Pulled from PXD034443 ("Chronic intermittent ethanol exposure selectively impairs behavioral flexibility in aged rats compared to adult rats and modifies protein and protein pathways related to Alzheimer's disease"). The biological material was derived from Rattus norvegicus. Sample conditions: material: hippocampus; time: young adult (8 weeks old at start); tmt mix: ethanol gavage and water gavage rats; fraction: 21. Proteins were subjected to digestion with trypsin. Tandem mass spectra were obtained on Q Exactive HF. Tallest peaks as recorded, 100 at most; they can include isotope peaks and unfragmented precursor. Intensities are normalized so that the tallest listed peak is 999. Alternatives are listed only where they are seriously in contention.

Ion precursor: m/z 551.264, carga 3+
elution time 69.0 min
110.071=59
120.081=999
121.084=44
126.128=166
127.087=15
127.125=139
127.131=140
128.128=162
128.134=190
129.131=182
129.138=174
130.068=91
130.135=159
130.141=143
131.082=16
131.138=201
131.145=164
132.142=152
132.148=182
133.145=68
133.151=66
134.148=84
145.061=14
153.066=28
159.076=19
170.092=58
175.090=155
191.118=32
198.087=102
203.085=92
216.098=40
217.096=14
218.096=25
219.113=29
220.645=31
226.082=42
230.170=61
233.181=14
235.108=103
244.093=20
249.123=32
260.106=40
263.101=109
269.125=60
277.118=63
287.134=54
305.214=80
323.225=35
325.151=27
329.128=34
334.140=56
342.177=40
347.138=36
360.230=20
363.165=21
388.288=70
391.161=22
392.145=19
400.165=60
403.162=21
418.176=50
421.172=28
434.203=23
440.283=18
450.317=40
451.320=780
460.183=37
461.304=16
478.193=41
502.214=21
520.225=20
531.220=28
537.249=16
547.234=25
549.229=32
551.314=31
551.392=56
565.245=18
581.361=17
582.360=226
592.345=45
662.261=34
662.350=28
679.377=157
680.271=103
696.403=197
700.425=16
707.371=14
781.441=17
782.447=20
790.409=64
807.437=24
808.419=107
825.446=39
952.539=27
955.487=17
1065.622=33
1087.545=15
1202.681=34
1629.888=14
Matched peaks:
120.081: imm(F)
451.320: y(1)
582.360: y(2)
131.138: reporter
696.403: y(3)
128.134: reporter
132.148: reporter
129.131: reporter
129.138: reporter
126.128: reporter
131.145: reporter
128.128: reporter
130.135: reporter
679.377: y(3)-17
175.090: a(2)
132.142: reporter
130.141: reporter
127.131: reporter
127.125: reporter
263.101: int. FD
808.419: y(4)-17
680.271: b(7)
235.108: int. FD-28
198.087: int. AGS-18
203.085: b(2)
134.148: reporter
305.214: whole tag
133.145: reporter
133.151: reporter
277.118: int. FE
400.165: b(5)-18
334.140: int. AFD
287.134: int. AGSA
418.176: b(5)
121.084: imm(F) 13C
226.082: int. EN-18
216.098: int. AGS
260.106: b(3)
825.446: y(4)
347.138: b(4)
662.261: b(7)-18
329.128: b(4)-18
191.118: int. AF-28
249.123: int. FE-28
219.113: int. AF
421.172: int. SAFD
547.234: b(6)-18
807.437: y(4)-18
391.161: int. FEN
363.165: int. GSAF
244.093: int. EN
159.076: int. SA
392.145: int. DFE
565.245: b(6)
955.487: y(5)-17
131.082: int. SA-28
537.249: a(6)
1087.545: y(6)
145.061: int. GS
Possible identities:
- MAGSAFDFENMK[+304.2071] - 0.99
Elemental formula: C66[13C]7H111N15[15N]2O22S2; Backbone bonds with an ion: 10 of 11; From protein: Rab GDP dissociation inhibitor alpha (Gdi1, P50398); Position in protein: 424-435; Protein's organism: Rattus norvegicus; Order not fixed by the main ion series: M1-A2